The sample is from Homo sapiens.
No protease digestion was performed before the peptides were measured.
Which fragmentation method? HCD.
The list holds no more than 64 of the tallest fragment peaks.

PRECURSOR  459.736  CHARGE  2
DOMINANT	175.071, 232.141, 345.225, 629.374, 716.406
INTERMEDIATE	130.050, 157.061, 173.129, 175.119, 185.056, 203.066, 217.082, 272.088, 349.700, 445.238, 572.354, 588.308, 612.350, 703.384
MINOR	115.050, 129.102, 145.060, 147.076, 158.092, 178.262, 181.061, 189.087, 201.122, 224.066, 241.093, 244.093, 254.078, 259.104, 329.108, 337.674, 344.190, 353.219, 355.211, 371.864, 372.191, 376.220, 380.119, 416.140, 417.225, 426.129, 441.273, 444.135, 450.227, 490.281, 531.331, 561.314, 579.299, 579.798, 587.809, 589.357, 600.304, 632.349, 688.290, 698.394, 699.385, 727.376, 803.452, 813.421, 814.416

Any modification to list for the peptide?
No, none to report.

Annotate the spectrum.
145.060 [int. SG]; 158.092 [y1-17]; 175.071 [a2]; 175.119 [y1]; 185.056 [b2-18]; 203.066 [b2]; 232.141 [y2]; 241.093 [int. SGN-18]; 259.104 [int. SGN]; 272.088 [b3-18]; 329.108 [b4-18]; 345.225 [y3]; 349.700 [y7-18(2+)]; 372.191 [int. SGNL]; 444.135 [b5-17]; 572.354 [y5]; 612.350 [y6-17]; 629.374 [y6]; 698.394 [y7-18]; 699.385 [y7-17]; 716.406 [y7]

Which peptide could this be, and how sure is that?
DSSGNLLGR [99%]

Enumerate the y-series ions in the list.
y1, y2, y3, y5, y6 and y7.

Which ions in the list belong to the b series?
b2.